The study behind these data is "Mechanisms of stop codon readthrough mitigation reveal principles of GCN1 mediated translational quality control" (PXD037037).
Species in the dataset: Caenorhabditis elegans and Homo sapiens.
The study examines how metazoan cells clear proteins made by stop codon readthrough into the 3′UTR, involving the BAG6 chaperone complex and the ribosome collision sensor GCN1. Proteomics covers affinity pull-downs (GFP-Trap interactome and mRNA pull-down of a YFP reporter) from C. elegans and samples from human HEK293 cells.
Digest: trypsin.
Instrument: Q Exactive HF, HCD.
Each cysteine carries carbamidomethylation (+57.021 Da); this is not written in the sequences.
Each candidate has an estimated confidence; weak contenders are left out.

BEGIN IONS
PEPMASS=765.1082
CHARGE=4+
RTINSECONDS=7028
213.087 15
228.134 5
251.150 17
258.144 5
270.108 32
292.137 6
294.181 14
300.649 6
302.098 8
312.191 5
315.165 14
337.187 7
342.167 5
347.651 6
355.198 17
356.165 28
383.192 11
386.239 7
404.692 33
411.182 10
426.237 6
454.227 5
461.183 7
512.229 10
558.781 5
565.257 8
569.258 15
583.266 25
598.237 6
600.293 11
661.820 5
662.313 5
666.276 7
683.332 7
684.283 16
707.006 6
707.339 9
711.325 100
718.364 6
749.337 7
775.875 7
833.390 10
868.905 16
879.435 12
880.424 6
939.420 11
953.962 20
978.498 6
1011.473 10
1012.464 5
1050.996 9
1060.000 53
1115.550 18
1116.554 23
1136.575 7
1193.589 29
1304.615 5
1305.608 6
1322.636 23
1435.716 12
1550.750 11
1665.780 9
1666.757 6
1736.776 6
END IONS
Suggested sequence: LHCTAQPMPDGLADDIEGGTVNARDEFK
Match confidence: confident
PTMs: only the fixed ones
Formula: C128H201N37O46S2
Calculated monoisotopic mass: 3056.3968 Da
Explained intensity: 79%
Bonds covered: 19 of 27
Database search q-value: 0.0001
Taxon: Caenorhabditis elegans
Residues whose order the peaks leave open: L1-H2, G11-L12, G19-T20, N22-E26, F27-K28
Labelled peaks: 711.325 [b6], 1060.000 [y20(2+)], 404.692 [b7(2+)], 270.108 [int. PDG], 1193.589 [y11], 356.165 [b6(2+)], 583.266 [b5], 1322.636 [y12], 953.962 [y18(2+)], 251.150 [b2], 868.905 [y16(2+)], 569.258 [int. PDGLAD], 213.087 [int. PD], 294.181 [y2], 315.165 [int. TVN], 879.435 [y7], 1435.716 [y13], 939.420 [b8], 383.192 [int. PDGL], 1550.750 [y14], 512.229 [b4], 1011.473 [y19(2+)], 411.182 [b3], 833.390 [y15(2+)], 1050.996 [y20-H2O(2+)], 1665.780 [y15], 707.339 [y20(3+) iso1], 302.098 [int. ADD], 565.257 [b5-H2O], 683.332 [a6], 1136.575 [y10], 775.875 [y14(2+)], 461.183 [int. CTAQ], 347.651 [b6-NH3(2+)], 718.364 [y13(2+)], 978.498 [y8], 292.137 [b5(2+)], 707.006 [y20(3+)], 1305.608 [y12-NH3], 454.227 [int. PDGLA], 1304.615 [y12-H2O], 661.820 [y12(2+)], 258.144 [int. GTV]